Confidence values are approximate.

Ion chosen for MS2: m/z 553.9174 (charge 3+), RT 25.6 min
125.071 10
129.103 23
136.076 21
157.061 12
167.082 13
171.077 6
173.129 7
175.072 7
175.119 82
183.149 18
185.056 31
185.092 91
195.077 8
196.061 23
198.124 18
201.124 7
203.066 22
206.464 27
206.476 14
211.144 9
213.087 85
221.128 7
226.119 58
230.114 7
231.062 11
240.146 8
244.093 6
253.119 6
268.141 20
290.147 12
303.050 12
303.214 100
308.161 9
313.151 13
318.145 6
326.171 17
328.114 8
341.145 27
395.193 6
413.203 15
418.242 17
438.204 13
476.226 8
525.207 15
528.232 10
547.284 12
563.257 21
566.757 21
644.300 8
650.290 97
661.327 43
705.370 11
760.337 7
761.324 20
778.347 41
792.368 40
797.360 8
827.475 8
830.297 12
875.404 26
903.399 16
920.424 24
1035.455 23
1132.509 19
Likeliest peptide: DPLSDPDQMNEDKR - 0.99
Mods: none | Monoisotopic mass: 1658.7206 Da | Precursor mass error: +5.9 ppm | Intensity explained: 56% | Protein: Pro-glucagon (GCG, P01275) | Protein positions: 39-52 | Taxon: Homo sapiens | Measured neutral mass: 1658.730 Da | Peptide ends: one end was not made by the enzyme | Order taken from the database: D1-P2
Annotation: [(175.12, "y(1)"), (303.21, "y(2)"), (418.24, "y(3)"), (547.28, "y(4)"), (661.33, "y(5)"), (792.37, "y(6)"), (920.42, "y(7)"), (1035.46, "y(8)"), (1132.51, "y(9)"), (566.76, "y(9)++"), (213.09, "b(2)"), (326.17, "b(3)"), (413.20, "b(4)"), (528.23, "b(5)"), (644.30, "y(5)-NH3"), (903.40, "y(7)-NH3"), (195.08, "b(2)-H2O"), (308.16, "b(3)-H2O"), (395.19, "b(4)-H2O"), (185.09, "a(2)"), (173.13, "int LS-CO"), (175.07, "int SD-CO"), (183.15, "int PL-CO"), (185.06, "int SD-H2O"), (201.12, "int LS"), (203.07, "int SD"), (211.14, "int PL"), (244.09, "int DQ"), (328.11, "int DPD"), (341.15, "int PDQ")]

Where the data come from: The specimen is from Homo sapiens. Experimental condition: material: organoid conditioned medium; treatment: forskolin; dose: 10 µM; time: 24 h secretion after 5 days differentiation; extract: 10 kDa filtrate, endogenous peptides. Peptides were generated by digestion with trypsin. The instrument was Q Exactive HF, and the fragmentation method was HCD.